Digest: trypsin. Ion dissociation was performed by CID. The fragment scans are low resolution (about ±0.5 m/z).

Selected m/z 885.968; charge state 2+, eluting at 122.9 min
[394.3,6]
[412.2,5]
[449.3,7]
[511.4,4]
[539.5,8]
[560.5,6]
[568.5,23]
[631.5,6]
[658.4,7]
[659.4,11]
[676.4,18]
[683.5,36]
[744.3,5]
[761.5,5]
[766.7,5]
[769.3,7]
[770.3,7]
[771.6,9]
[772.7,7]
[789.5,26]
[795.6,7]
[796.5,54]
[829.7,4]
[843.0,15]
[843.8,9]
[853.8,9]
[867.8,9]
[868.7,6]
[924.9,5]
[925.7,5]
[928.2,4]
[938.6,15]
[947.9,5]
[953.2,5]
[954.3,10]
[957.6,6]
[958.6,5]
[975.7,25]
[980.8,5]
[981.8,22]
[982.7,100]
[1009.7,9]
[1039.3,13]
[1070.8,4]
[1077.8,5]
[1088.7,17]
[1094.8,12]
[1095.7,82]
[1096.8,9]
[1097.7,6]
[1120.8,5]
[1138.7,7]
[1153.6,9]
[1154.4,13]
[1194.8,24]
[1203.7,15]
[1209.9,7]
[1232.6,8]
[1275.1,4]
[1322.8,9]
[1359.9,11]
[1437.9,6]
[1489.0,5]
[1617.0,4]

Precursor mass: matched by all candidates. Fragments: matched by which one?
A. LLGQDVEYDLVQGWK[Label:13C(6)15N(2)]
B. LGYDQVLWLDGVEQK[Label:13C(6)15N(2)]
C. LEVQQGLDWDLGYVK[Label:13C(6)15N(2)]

B - LGYDQVLWLDGVEQK[Label:13C(6)15N(2)]. How many b and y ions does each candidate match? 7 for A, 20 for B and 2 for C.

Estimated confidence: highly likely
Fragment annotation: 394.3 is y3-18, 412.2 is y3, 449.3 is b4, 511.4 is y4, 539.5 is y9-18^2, 560.5 is b5-17, 568.5 is y5, 658.4 is b6-18, 659.4 is b6-17, 676.4 is b6, 683.5 is y6, 761.5 is a7, 771.6 is b7-18, 789.5 is b7, 796.5 is y7, 829.7 is y14^2, 957.6 is b8-18, 975.7 is b8, 982.7 is y8, 1070.8 is b9-18, 1077.8 is y9-18, 1088.7 is b9, 1095.7 is y9, 1096.8 is y9+i, 1194.8 is y10, 1203.7 is b10, 1322.8 is y11, 1359.9 is b12, 1437.9 is y12, 1617.0 is b14